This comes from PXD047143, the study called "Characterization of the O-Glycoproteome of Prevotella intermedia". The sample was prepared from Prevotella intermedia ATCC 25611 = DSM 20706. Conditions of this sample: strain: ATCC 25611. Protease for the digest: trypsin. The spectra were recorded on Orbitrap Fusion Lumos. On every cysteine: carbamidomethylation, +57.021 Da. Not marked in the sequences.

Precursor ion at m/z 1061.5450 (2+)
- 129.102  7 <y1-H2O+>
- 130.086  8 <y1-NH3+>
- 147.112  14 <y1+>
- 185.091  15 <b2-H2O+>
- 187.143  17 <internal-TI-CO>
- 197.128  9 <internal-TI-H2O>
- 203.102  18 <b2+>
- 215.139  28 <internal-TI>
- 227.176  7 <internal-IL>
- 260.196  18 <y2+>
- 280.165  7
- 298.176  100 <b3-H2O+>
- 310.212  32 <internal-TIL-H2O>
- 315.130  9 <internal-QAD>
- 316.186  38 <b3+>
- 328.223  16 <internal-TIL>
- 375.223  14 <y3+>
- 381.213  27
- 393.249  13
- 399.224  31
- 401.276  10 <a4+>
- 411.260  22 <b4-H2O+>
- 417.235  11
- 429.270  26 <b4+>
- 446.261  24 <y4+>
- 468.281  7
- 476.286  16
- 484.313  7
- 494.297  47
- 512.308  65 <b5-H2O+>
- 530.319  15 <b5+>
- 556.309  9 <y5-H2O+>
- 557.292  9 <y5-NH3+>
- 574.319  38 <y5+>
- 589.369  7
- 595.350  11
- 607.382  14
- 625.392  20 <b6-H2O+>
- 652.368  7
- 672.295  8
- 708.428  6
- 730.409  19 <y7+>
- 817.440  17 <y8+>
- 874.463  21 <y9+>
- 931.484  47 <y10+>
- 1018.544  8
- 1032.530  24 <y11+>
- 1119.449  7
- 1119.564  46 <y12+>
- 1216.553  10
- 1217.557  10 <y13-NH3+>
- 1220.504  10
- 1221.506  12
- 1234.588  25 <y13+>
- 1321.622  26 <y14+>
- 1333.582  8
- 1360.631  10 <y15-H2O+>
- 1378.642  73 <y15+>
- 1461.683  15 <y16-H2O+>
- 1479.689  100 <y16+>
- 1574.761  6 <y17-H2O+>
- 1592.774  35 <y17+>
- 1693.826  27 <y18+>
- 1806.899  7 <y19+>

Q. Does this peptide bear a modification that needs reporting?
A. None.

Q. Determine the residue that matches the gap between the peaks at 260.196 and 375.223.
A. The gap equals 115.027 and corresponds to aspartate (D), which has a residue mass of 115.027.

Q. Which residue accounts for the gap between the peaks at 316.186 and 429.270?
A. gap=113.084; residue=leucine or isoleucine (L/I); residue mass=113.084

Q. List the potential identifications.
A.
1. TTILTITGSDSTGGSGVQADIK, probability 99%

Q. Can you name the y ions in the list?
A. y1, y2, y3, y4, y5, y7, y8, y9, y10, y11, y12, y13, y14, y15, y16, y17, y18 and y19.

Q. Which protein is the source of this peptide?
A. hydroxymethylpyrimidine kinase (PIOMA14_I_1182, A0A0S3UJM9), residues 14 to 35; the same sequence is also encoded elsewhere (other genes: 12).

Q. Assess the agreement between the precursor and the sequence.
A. Computed m/z 1061.5473, giving -2.2 ppm error.

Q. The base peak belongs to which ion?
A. The peak at m/z 298.176 is assigned to b3-H2O+, which represents the first 3 residues (TTI), charge 1+ after loss of water.